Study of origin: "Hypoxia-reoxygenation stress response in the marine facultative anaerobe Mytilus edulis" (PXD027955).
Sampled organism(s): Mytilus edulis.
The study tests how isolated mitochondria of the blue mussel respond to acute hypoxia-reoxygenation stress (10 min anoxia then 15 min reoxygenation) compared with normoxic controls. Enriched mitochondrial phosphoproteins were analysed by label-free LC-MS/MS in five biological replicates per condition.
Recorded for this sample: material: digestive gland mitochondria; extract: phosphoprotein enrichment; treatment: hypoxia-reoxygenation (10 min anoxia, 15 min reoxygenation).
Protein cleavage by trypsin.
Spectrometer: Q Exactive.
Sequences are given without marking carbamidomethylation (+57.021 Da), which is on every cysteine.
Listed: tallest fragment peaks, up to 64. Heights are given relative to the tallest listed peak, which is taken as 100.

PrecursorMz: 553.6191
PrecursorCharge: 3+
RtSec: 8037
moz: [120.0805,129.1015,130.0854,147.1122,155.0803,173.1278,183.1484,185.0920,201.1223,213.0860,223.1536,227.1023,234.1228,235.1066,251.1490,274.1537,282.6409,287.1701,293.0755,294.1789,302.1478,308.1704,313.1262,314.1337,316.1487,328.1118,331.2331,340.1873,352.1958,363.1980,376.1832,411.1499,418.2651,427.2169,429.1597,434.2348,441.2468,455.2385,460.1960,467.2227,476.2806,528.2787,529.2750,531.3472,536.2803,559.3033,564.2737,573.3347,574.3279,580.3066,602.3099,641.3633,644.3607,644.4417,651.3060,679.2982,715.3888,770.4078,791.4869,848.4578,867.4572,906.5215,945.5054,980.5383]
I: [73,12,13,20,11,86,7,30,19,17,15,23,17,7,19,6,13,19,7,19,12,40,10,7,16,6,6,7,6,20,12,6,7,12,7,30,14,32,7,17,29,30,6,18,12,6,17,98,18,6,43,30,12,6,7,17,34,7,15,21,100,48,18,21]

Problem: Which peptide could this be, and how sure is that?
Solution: DPDTIHLPELSFFK
Confidence: 99%

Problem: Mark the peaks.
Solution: y1 147.1122, y2 294.1789, y3 441.2468, y4 528.2787, y5 641.3633, y6 770.4078, y7 867.4572, y7++ 434.2348, y8 980.5383, y9++ 559.3033, b2 213.0860, b3 328.1118, b4 429.1597, b6 679.2982, y1-H2O 129.1015, y1-NH3 130.0854, b4-H2O 411.1499, a2 185.0920, a6 651.3060, int. PDT 314.1337, int. LPE 340.1873, int. TIH 352.1958, int. PDTI 427.2169, int. DTIH 467.2227, int. PDTIH 564.2737, imm(F) 120.0805

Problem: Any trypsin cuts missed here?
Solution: Zero.

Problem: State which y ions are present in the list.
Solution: y1, y2, y3, y4, y5, y6, y7, y8 and y9.